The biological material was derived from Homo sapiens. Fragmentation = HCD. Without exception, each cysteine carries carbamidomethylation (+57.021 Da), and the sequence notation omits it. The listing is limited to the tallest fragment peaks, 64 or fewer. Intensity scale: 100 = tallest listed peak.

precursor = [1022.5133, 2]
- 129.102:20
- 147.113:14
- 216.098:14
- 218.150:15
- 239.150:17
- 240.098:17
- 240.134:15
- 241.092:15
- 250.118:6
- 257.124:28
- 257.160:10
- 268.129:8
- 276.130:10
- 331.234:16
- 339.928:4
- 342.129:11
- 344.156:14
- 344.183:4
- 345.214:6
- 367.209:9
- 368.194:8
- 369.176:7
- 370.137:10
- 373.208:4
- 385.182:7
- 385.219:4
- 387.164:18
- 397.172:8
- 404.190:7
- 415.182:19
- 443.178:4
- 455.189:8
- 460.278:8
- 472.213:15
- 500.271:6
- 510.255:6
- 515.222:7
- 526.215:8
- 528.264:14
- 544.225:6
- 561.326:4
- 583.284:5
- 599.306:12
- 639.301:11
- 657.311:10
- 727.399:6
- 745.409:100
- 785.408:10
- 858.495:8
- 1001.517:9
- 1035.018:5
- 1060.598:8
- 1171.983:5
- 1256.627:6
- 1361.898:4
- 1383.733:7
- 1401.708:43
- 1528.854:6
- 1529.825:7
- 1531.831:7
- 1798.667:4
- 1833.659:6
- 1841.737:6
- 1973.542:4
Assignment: (+43.01)-SQQQKPEDTTIPSTELAK
Conf.: 0.99
Modifications: carbamylation on the N-terminus
Chemical formula: C85H142N24O34
Mass error: +0.0 ppm
Intensity explained: 54%
Bonds covered: 11 of 17
Protein: 26S proteasome non-ATPase regulatory subunit 8 (PSMD8, P48556)
Residues: 320-337
Observed mass: 2043.012 Da
Peak assignments: 147.113 = y1, 218.150 = y2, 331.234 = y3, 460.278 = y4, 561.326 = y5, 745.409 = y7, 858.495 = y8, 1060.598 = y10, 1401.708 = y13, 1529.825 = y14, 387.164 = b3, 515.222 = b4, 129.102 = y1-H2O, 727.399 = y7-H2O, 241.092 = b2-H2O, 370.137 = b3-NH3, 342.129 = internal PED, 344.183 = internal TEL, 385.182 = internal QQQ, 385.219 = internal QQK, 415.182 = internal PSTE, 443.178 = internal PEDT, 528.264 = internal PSTEL, 544.225 = internal PEDTT, 599.306 = internal PSTELA, 657.311 = internal PEDTTI